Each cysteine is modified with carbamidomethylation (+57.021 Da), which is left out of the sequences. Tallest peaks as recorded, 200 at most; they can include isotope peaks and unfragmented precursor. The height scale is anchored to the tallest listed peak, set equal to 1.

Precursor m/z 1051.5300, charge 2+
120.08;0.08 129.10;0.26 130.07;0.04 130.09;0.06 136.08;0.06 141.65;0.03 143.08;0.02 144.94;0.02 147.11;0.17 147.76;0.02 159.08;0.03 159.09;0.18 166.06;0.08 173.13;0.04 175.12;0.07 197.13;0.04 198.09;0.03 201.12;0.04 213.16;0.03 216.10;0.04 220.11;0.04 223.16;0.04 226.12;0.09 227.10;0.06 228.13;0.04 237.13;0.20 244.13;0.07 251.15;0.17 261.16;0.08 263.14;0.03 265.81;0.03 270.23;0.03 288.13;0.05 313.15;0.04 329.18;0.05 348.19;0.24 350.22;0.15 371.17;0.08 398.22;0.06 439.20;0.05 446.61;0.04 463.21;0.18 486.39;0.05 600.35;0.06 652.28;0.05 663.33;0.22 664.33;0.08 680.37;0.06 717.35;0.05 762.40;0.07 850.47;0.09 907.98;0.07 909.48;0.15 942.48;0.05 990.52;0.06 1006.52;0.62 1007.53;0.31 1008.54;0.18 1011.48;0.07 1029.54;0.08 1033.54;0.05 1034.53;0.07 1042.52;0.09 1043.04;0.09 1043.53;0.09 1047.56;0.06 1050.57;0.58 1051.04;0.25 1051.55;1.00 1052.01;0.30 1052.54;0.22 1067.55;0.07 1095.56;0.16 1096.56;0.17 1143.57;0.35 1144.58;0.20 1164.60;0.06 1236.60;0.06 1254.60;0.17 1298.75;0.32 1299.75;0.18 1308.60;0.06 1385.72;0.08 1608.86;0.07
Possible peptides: {"WTTSQLLQ(+0.98)HPFVTVDSNK": "fair, 80%", "WTTSQLLQHPFVTVDSNK isolated at M+1": "speculative, 15%"}
The 1 Da shift has two readings: isotope or deamidation.
Protein: STE20-like serine/threonine-protein kinase (SLK, Q9H2G2)
Location: 281-298
Protein's organism: Homo sapiens
Observed mass: 2101.045 Da
Matched peaks, taking the likeliest candidate: [(120.08, "F immonium"), (129.10, "y1-H2O"), (130.09, "y1-NH3"), (147.11, "y1"), (159.09, "W immonium"), (173.13, "int(VT-CO)"), (198.09, "int(SQ-H2O)"), (201.12, "int(VT)"), (216.10, "int(SQ)"), (244.13, "y2-NH3"), (261.16, "y2"), (288.13, "b2"), (329.18, "int(SQL)"), (348.19, "y3"), (371.17, "b3-H2O"), (463.21, "y4"), (663.33, "y6"), (717.35, "b6"), (762.40, "y7"), (907.98, "y16^2+"), (909.48, "y8"), (1006.52, "y9"), (1007.53, "y9 13C"), (1008.54, "y9 13C2"), (1042.52, "p-H2O^2+"), (1043.04, "p-NH3^2+"), (1096.56, "b9"), (1143.57, "y10"), (1144.58, "y10 13C"), (1254.60, "y11-H2O"), (1385.72, "y12"), (1608.86, "y14-H2O")]

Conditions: Species sampled: Homo sapiens. Sample conditions: run type: fraction series; strain: HEK293; material: cells; dose: 250 µg peptide; fraction: 06. Digestion: trypsin. Fragmented by HCD.